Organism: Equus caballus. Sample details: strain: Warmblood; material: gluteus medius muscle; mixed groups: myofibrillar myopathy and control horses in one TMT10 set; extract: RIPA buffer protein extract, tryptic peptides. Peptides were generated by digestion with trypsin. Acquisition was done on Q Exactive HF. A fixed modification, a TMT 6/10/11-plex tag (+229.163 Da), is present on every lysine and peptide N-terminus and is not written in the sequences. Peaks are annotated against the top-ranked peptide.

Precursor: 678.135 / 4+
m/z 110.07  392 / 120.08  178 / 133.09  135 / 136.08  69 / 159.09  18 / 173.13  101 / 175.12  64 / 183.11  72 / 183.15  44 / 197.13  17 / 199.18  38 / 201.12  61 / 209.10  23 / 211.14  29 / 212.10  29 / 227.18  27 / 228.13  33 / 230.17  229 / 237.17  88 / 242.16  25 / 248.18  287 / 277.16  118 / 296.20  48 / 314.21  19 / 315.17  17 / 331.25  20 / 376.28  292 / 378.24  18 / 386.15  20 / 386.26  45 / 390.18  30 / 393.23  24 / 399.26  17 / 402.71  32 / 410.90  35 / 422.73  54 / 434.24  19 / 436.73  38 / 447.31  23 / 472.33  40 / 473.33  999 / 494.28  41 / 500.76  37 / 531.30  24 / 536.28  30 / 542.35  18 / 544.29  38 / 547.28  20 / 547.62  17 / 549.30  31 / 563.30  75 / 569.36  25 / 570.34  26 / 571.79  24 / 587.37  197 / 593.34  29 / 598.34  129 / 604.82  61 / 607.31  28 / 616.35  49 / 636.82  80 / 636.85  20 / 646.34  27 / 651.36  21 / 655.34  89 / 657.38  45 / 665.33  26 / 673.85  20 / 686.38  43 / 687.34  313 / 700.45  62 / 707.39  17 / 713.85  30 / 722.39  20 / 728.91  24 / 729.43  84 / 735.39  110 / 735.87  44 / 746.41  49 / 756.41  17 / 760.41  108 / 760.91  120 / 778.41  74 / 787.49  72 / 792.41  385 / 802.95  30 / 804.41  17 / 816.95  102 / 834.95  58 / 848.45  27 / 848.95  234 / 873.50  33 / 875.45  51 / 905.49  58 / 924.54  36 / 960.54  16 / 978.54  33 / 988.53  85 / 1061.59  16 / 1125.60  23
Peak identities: 110.07 immonium H | 173.13 internal LS-CO | 183.11 internal LS-H2O | 183.15 internal PL-CO | 199.18 internal LL-CO | 201.12 internal LS | 211.14 internal PL | 212.10 internal NP | 227.18 internal LL | 228.13 internal LN | 230.17 tag ion | 237.17 y_2++ | 296.20 internal LLS-H2O | 314.21 internal LLS | 315.17 internal SLN | 376.28 y_1 | 386.15 internal HM[Oxidation]T | 473.33 y_2 | 544.29 b_3 | 563.30 b_8++ | 569.36 y_3-H2O | 570.34 y_3-NH3 | 587.37 y_3 | 636.82 b_9++ | 657.38 b_4 | 687.34 b_10++ | 700.45 y_4 | 735.87 b_11++ | 787.49 y_5 | 792.41 b_12++ | 804.41 b_5 | 848.95 b_13++ | 875.45 b_6 | 905.49 b_14++ | 924.54 b_7-CH4SO | 960.54 a_7 | 988.53 b_7 | 1061.59 b_8-CH4SO | 1125.60 b_8
Suggested sequence: ENALM[Oxidation]ALHM[Oxidation]TPLLLLSLNPK
Confidence: high
Formula: C116[13C]8H211N27[15N]2O33S2; Backbone bonds with an ion: 17 of 19; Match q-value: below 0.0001; Measured neutral mass: 2708.511 Da; Residues whose order the peaks leave open: E1-A3